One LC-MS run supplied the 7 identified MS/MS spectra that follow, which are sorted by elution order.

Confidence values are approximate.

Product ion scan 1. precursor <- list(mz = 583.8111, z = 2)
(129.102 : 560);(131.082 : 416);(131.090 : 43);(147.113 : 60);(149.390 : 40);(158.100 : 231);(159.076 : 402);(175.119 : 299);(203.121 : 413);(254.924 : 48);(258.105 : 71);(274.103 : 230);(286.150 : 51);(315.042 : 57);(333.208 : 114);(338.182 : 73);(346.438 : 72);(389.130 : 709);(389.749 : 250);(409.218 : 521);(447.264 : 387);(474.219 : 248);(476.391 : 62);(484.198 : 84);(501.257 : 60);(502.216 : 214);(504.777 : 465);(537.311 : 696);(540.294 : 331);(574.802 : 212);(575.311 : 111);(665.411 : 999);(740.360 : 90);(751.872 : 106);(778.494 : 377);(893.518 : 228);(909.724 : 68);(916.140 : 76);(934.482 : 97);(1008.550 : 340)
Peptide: SADDIKKAYR - confident, 99%
Molecular formula: C50H83N15O17
Calculated monoisotopic mass: 1165.6091 Da
Precursor error: -1.3 ppm
Measured neutral mass: 1165.608 Da
Order not shown by the fragments: none
Marked peaks: 665.41 -> y5 | 389.13 -> b4 | 537.31 -> y4 | 409.22 -> y3 | 504.78 -> y8^2+ | 131.08 -> a2 | 159.08 -> b2 | 447.26 -> y7^2+ | 778.49 -> y6 | 1008.55 -> y8 | 540.29 -> y9^2+ | 175.12 -> y1 | 389.75 -> y6^2+ | 474.22 -> a5 | 274.10 -> b3 | 893.52 -> y7 | 502.22 -> b5 | 574.80 -> precursor-18^2+ | 333.21 -> y5^2+ | 484.20 -> b5-18 | 338.18 -> y2

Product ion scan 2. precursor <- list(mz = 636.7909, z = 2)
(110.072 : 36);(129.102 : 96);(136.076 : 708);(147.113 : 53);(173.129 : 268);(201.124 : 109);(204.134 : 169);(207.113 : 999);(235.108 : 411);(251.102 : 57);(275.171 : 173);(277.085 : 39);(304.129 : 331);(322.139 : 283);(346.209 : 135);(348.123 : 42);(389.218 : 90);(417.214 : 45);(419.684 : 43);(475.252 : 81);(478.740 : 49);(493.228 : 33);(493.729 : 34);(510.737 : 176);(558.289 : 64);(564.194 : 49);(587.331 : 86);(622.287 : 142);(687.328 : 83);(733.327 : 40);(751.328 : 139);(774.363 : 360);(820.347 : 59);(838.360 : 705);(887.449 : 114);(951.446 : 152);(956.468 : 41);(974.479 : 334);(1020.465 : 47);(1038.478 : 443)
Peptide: AYSLSEM[Oxidation]EAAGK - confident, 99%
Molecular formula: C53H85N13O21S
Calculated monoisotopic mass: 1271.5704 Da
Precursor error: -2.5 ppm
Measured neutral mass: 1271.567 Da
Order not shown by the fragments: A1-Y2
Marked peaks: 207.11 -> a2 | 136.08 -> immonium Y | 838.36 -> y8 | 1038.48 -> y10 | 235.11 -> b2 | 774.36 -> y8-64 | 974.48 -> y10-64 | 304.13 -> b3-18 | 322.14 -> b3 | 173.13 -> internal SL-28 | 510.74 -> y10-18^2+ | 275.17 -> y3 | 204.13 -> y2 | 951.45 -> y9 | 622.29 -> y6 | 751.33 -> y7 | 346.21 -> y4 | 887.45 -> y9-64 | 201.12 -> internal SL | 129.10 -> y1-18 | 687.33 -> y7-64 | 475.25 -> y5 | 558.29 -> y6-64 | 820.35 -> y8-18 | 251.10 -> internal YS | 147.11 -> y1 | 1020.47 -> y10-18 | 417.21 -> b4-18 | 419.68 -> y8^2+ | 348.12 -> internal M[Oxidation]EA | 277.09 -> internal EM[Oxidation]

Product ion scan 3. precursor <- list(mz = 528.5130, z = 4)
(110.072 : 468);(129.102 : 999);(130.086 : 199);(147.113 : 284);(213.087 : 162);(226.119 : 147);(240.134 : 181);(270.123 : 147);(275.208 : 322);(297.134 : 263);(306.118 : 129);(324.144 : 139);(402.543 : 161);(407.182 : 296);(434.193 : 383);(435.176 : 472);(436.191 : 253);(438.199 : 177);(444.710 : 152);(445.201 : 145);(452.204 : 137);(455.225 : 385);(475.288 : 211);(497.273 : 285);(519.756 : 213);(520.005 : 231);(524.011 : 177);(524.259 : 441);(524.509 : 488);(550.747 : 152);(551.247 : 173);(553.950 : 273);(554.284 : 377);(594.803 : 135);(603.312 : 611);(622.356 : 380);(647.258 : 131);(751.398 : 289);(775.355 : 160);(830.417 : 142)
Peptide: QWHPDKNPDNKEFAEKK - confident, 99%
Molecular formula: C94H139N27O29
Calculated monoisotopic mass: 2110.0232 Da
Precursor error: -0.1 ppm
Measured neutral mass: 2110.023 Da
Order not shown by the fragments: Q1-H3, P4-N7, P8-D9, N10-K11, A14-E15
Marked peaks: 129.10 -> y1-18 | 603.31 -> y10^2+ | 524.51 -> precursor-17^4+ isotope | 435.18 -> b3-17 | 110.07 -> immonium H | 524.26 -> precursor-17^4+ | 455.23 -> internal PDKN | 434.19 -> b3-18 | 622.36 -> y5 | 554.28 -> y14^3+ isotope | 275.21 -> y2 | 751.40 -> y6 | 497.27 -> y8^2+ | 147.11 -> y1 | 553.95 -> y14^3+ | 297.13 -> b2-18 | 475.29 -> y4 | 130.09 -> y1-17 | 524.01 -> precursor-18^4+ | 551.25 -> b9-17^2+ | 213.09 -> internal PD | 402.54 -> y10^3+ | 775.36 -> b6-17 | 444.71 -> b7-18^2+ | 550.75 -> b9-18^2+ | 445.20 -> b7-17^2+ | 830.42 -> y14^2+ | 324.14 -> internal WH | 452.20 -> b3 | 594.80 -> y10-17^2+ | 647.26 -> b5-17

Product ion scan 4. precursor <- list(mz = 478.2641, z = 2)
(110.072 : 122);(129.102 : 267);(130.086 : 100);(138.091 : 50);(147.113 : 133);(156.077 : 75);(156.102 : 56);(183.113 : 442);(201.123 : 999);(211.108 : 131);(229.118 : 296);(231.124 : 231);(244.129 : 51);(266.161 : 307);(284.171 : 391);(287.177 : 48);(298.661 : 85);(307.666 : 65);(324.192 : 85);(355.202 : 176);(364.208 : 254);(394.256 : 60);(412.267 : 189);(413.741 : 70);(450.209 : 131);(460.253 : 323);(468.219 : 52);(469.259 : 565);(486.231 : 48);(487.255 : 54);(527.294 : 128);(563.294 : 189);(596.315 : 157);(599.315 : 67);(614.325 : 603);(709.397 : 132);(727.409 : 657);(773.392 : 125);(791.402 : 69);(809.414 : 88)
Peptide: EVLSDKHK - confident, 99%
Molecular formula: C41H70N12O14
Calculated monoisotopic mass: 954.5134 Da
Precursor error: +0.2 ppm
Measured neutral mass: 954.514 Da
Order not shown by the fragments: none
Marked peaks: 201.12 -> a2 | 727.41 -> y6 | 614.33 -> y5 | 469.26 -> precursor-18^2+ | 284.17 -> y2 | 266.16 -> y2-18 | 229.12 -> b2 | 129.10 -> y1-18 | 364.21 -> y6^2+ | 412.27 -> y3 | 355.20 -> y6-18^2+ | 596.32 -> y5-18 | 147.11 -> y1 | 709.40 -> y6-18 | 211.11 -> b2-18 | 527.29 -> y4 | 110.07 -> immonium H | 130.09 -> y1-17 | 809.41 -> b7 | 298.66 -> y5-18^2+ | 324.19 -> b3-18 | 413.74 -> y7^2+ | 791.40 -> b7-18 | 307.67 -> y5^2+ | 394.26 -> y3-18 | 468.22 -> internal SDKH | 244.13 -> internal DK

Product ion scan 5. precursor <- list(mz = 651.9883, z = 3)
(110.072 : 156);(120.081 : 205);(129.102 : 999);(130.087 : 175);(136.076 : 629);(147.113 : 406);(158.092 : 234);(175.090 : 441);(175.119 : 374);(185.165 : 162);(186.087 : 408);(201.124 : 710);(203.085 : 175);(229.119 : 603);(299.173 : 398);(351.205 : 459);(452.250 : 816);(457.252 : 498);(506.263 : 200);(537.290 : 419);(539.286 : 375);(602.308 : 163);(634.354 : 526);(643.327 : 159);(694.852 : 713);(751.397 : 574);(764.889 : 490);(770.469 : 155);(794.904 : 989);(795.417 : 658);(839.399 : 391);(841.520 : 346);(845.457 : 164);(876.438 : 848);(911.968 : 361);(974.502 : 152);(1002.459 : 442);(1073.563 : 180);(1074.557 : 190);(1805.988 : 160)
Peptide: MAYSLSEMEAAGKKPAGGR - probable, 90%
Molecular formula: C82H136N24O27S2
Calculated monoisotopic mass: 1952.9448 Da
Precursor error: -0.9 ppm
Measured neutral mass: 1952.943 Da
Order not shown by the fragments: S6-A11, G12-K14, P15-G18
Marked peaks: 794.90 -> y16^2+ | 876.44 -> y17^2+ | 694.85 -> y14^2+ | 136.08 -> immonium Y | 751.40 -> y15^2+ | 457.25 -> y5 | 175.09 -> a2 | 186.09 -> internal AGG | 175.12 -> y1 | 911.97 -> y18^2+ | 158.09 -> y1-17 | 203.09 -> b2 | 770.47 -> y8

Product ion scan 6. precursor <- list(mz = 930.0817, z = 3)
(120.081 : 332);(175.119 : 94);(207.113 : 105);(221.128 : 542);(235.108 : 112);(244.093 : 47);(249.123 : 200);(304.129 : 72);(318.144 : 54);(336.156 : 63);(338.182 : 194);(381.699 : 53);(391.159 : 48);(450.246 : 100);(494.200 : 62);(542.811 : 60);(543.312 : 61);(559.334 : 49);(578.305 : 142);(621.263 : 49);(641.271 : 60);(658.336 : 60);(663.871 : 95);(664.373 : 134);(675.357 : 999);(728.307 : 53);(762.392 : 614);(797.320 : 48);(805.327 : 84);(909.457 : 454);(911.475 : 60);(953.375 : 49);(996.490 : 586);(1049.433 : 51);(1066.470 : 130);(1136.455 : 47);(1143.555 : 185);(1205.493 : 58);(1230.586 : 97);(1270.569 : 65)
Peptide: TFSSSFPGHSDFSSSSFSFSPGAGAFR - probable, 90%
Molecular formula: C126H170N32O41
Calculated monoisotopic mass: 2787.2201 Da
Precursor error: +1.1 ppm
Measured neutral mass: 2787.223 Da
Order not shown by the fragments: T1-F2, S4-F6, P7-S15, G22-A23, G24-F26
Marked peaks: 675.36 -> y7 | 762.39 -> y8 | 996.49 -> y10 | 221.13 -> a2 | 909.46 -> y9 | 120.08 -> immonium F | 249.12 -> b2 | 338.18 -> y7^2+ | 1143.56 -> y11 | 578.31 -> y6 | 1066.47 -> y21^2+ | 235.11 -> internal FS | 207.11 -> internal FS-28 | 450.25 -> y4 | 1230.59 -> y12 | 175.12 -> y1 | 1270.57 -> y25^2+ | 336.16 -> b3 | 494.20 -> internal PGHSD | 641.27 -> internal PGHSDF | 658.34 -> y7-17 | 318.14 -> b3-18 | 381.70 -> y8^2+

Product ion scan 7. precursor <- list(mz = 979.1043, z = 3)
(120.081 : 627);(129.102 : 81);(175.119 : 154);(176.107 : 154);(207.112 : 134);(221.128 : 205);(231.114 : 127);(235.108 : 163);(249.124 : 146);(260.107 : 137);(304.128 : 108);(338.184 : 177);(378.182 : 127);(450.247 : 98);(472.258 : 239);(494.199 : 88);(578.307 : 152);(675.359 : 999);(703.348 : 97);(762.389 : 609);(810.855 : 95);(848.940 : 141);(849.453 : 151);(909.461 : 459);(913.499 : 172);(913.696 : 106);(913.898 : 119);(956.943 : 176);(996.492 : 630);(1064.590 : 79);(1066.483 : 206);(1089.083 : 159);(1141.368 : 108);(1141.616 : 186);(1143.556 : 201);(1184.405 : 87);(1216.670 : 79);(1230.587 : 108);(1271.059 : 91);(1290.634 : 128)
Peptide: FTFSSSFPGHSDFSSSSFSFSPGAGAFR - probable, 90%
Molecular formula: C135H179N33O42
Calculated monoisotopic mass: 2934.2885 Da
Precursor error: +0.9 ppm
Measured neutral mass: 2934.291 Da
Order not shown by the fragments: F1-T2, F3-F7, P8-S16, G23-A24, G25-F27
Marked peaks: 675.36 -> y7 | 996.49 -> y10 | 120.08 -> immonium F | 762.39 -> y8 | 909.46 -> y9 | 1066.48 -> y21^2+ | 221.13 -> a2 | 1143.56 -> y11 | 338.18 -> y7^2+ | 235.11 -> internal FS | 175.12 -> y1 | 578.31 -> y6 | 249.12 -> b2 | 207.11 -> internal FS-28 | 231.11 -> b2-18 | 378.18 -> b3-18 | 1230.59 -> y12 | 450.25 -> y4 | 494.20 -> internal PGHSD

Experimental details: Sample from Homo sapiens. Frag. method: HCD.